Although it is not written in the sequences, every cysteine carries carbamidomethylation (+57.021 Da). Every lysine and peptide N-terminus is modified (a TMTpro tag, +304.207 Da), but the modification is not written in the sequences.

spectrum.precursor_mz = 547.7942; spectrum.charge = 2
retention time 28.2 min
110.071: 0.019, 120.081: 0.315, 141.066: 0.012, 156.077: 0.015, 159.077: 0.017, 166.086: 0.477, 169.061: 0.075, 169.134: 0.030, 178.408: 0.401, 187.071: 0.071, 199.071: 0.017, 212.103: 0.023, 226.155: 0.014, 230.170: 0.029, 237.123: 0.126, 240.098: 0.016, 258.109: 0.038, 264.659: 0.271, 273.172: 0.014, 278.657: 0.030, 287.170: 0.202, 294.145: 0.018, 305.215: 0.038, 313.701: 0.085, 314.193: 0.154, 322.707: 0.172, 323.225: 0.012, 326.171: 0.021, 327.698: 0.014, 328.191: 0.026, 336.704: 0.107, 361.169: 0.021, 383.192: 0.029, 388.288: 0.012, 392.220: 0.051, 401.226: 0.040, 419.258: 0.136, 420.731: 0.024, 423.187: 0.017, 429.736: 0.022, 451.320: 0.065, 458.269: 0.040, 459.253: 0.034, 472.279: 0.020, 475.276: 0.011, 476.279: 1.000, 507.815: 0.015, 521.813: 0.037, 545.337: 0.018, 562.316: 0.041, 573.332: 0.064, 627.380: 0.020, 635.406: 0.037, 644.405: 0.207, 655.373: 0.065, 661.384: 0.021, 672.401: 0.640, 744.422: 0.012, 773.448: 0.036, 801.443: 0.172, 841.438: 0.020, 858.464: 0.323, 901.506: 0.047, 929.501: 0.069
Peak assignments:
- 476.279: b2
- 672.401: b4
- 166.086: y1
- 858.464: b6
- 120.081: immonium F
- 644.405: a4
- 801.443: b5
- 419.258: b1
- 237.123: y2
- 169.061: int. EG-H2O
- 187.071: int. EG
- 929.501: b7
- 655.373: b4-NH3
- 573.332: b3
- 901.506: a7
- 458.269: b2-H2O
- 258.109: int. EGA
- 305.215: cleaved tag
- 773.448: a5
- 459.253: b2-NH3
- 383.192: int. GPVE
- 326.171: int. PVE
- 841.438: b6-NH3
- 545.337: a3
- 294.145: y3
- 159.077: int. EG-CO
- 423.187: y4
- 240.098: int. EGA-H2O
Call: NGPVEGAF, 99%
PTMs: only the fixed ones
Formula: C43[13C]7H76N10[15N]2O15
Calculated mass: 1093.5729 Da
Precursor mass error: +0.9 ppm
Backbone bonds with an ion: 7 of 7
Protein match: Cathepsin B (CTSB, P07858)
Position in protein: 246-253
Protein's organism: Homo sapiens
Measured neutral mass: 1093.574 Da
Peptide ends: one end was not made by the enzyme
Order not shown by the fragments: none

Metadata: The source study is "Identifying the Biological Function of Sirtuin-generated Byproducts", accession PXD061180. The biological source of the sample is Homo sapiens. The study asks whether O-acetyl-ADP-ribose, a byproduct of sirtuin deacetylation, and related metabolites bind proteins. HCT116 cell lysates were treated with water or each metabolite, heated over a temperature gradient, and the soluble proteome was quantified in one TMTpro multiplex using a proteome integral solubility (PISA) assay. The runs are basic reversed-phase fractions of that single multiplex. Sample conditions: strain: HCT116; material: cell lysate; extract: soluble fraction after 48-58 °C heat gradient; multiplexed treatments: water control, O-acetyl-ADP-ribose, ADP-ribose, nicotinamide, NAD, AMP (1 mM each). For digestion, trypsin was used. Mass spectrometer Orbitrap Fusion Lumos, fragmentation HCD.